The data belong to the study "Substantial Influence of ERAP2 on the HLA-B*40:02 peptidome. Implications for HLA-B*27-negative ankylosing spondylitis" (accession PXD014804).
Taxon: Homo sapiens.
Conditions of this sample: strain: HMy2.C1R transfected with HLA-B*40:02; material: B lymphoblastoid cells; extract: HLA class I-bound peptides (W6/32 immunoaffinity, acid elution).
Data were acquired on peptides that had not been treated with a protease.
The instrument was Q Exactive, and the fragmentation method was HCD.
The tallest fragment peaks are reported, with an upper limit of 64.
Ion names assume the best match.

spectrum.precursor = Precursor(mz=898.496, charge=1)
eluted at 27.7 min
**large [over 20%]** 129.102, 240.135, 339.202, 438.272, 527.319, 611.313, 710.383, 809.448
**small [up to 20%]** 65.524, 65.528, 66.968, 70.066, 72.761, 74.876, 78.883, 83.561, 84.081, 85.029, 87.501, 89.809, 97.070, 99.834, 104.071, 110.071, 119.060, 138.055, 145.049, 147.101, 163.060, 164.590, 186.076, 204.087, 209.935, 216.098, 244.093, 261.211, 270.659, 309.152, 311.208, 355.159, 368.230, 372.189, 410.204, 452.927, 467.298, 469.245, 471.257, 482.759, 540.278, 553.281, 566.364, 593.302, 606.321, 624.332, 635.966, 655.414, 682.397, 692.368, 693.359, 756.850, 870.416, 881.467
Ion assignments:
- y(6), 527.319
- y(7) +K, 655.414
- b(2) +NE, 244.093
- b(3) +K, 372.189
- b(4) +P, 469.245
- b(5) +A, 540.278
- b(6) +A, 611.313
- b(7) +V, 710.383
- b(8) +V, 809.448
- b(6)-H2O, 593.302
- b(7)-H2O, 692.368
- b(7)-NH3, 693.359
- a(2), 216.098
- parent-NH3, 881.467
- int. PAA, 240.135
- int. PAAV, 339.202
- int. KPAA, 368.230
- int. PAAVV, 438.272
- imm. P, 70.066
- imm. K-NH3, 84.081
Matches:
#1 NEKPAAVVA - 0.99
Mods: none; Molecular formula: C39H67N11O13; Theoretical neutral mass: 897.4920 Da; Source protein: Calcyclin-binding protein (CACYBP, Q9HB71); Residues: 57-65; Taxon: Homo sapiens; Measured neutral mass: 897.489 Da; Order taken from the database: N1-E2